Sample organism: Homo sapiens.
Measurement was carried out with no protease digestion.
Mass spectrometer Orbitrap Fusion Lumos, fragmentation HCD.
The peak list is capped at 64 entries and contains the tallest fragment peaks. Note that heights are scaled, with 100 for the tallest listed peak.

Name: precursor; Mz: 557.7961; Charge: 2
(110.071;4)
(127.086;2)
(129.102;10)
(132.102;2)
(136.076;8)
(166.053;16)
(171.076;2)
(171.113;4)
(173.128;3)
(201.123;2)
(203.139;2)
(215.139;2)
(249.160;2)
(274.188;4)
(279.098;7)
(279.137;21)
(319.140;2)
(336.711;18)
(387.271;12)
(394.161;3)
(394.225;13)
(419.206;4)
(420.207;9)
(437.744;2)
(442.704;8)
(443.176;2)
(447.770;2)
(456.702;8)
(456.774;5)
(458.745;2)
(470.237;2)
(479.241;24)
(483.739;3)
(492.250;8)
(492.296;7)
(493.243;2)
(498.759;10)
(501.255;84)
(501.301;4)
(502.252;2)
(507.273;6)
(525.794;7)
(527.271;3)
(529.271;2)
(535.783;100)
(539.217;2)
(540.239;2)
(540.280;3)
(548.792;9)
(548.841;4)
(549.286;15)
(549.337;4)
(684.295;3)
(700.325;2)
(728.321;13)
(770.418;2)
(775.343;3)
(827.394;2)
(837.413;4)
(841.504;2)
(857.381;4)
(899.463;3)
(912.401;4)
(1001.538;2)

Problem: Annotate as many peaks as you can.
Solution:
| m/z | ion |
|---|---|
| 132.102 | y1 |
| 387.271 | y3 |
| 336.711 | y5^2+ |
| 394.225 | y6^2+ |
| 458.745 | y7^2+ |
| 507.273 | y8^2+ |
| 443.176 | b4 |
| 728.321 | b6 |
| 827.394 | b7 |
| 492.250 | b8^2+ |
| 770.418 | y6-NH3 |
| 899.463 | y7-NH3 |
| 498.759 | y8-NH3^2+ |
| 483.739 | b8-NH3^2+ |
| 171.113 | a2 |
| 700.325 | a6 |
| 548.792 | p-H2O^2+ |
| 549.286 | p-NH3^2+ |

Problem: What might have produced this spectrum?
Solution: TPEDREVRL, probability 0.99

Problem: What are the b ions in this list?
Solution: b4, b6, b7 and b8.

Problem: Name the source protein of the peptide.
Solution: Proteasome assembly chaperone 1 (PSMG1, O95456), residues 31 to 39.